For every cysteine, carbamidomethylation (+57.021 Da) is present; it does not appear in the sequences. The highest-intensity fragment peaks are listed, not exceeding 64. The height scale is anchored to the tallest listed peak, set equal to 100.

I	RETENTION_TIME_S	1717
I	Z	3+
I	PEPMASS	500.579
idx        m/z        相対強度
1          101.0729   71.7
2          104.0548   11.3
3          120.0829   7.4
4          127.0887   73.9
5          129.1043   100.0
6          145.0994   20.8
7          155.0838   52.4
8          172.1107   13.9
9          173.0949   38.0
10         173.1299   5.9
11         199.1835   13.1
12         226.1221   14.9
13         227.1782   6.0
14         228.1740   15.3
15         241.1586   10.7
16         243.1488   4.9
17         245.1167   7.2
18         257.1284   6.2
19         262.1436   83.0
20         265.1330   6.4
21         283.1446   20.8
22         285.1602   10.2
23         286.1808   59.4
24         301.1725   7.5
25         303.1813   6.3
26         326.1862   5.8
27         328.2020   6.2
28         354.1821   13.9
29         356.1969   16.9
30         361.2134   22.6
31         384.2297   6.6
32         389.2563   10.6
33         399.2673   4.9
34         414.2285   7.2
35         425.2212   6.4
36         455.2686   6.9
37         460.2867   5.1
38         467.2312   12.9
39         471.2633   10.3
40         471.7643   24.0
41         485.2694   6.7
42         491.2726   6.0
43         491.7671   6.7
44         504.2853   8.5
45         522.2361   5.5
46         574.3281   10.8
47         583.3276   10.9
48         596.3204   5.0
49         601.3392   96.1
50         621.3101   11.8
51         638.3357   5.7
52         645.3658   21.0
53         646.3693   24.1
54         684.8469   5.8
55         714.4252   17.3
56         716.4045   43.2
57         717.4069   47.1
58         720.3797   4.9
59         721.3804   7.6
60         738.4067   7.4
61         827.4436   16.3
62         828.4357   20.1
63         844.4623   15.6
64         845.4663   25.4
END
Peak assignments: 104.05 imm. M, 303.18 y3, 491.27 y10^2, 684.85 y14^2
Leading candidate: MGNSEVGHTNIGAGR
Certainty: unlikely
Neutral mass: 1498.715 Da

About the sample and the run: Sample conditions: material: bacterial cells; medium: meat simulation medium; time: exponential growth phase. Digestion protease: trypsin. The spectra come from Q Exactive HF-X, and fragmentation was by HCD.